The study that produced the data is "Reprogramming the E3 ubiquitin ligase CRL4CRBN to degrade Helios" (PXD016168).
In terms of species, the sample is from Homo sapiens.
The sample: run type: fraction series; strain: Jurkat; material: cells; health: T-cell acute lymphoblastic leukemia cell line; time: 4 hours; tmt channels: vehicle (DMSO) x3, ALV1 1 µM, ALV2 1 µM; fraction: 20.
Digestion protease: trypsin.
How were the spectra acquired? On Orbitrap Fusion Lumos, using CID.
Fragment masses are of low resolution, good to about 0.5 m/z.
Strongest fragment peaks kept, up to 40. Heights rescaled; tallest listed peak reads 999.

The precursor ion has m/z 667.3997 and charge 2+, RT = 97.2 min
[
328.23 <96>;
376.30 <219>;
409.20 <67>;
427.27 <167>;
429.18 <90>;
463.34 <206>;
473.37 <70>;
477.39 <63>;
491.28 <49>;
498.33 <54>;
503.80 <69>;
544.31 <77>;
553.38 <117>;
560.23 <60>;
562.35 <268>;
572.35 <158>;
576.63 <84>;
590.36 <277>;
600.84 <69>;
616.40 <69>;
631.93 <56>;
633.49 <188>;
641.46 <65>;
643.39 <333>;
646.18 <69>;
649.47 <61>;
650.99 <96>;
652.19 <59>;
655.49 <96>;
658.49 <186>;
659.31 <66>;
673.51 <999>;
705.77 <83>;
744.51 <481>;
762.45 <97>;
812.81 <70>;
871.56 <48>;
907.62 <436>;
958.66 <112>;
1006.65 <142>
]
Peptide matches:
1) EVVVYAPLSK[TMT6plex] [99%]
Formula: C60[13C]4H105N12[15N]O17 | Calculated monoisotopic mass: 1332.7856 Da | Mass error: -0.6 ppm | Backbone bonds with an ion: 7 of 9 | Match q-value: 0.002 | Species: Homo sapiens | Order not fixed by the main ion series: E1-V2, P7-L8
Annotated peaks: y1 = 376.30 | y2 = 463.34 | y4 = 673.51 | y5 = 744.51 | y6 = 907.62 | y7 = 1006.65 | y7 2+ = 503.80 | y8 2+ = 553.38 | b3 = 328.23 | b4 = 427.27 | b5 = 590.36 | b8 = 871.56 | b9 = 958.66 | y4-H2O = 655.49 | b4-H2O = 409.20 | b5-H2O = 572.35 | b6-H2O = 643.39 | a5 = 562.35 | precursor-H2O 2+ = 658.49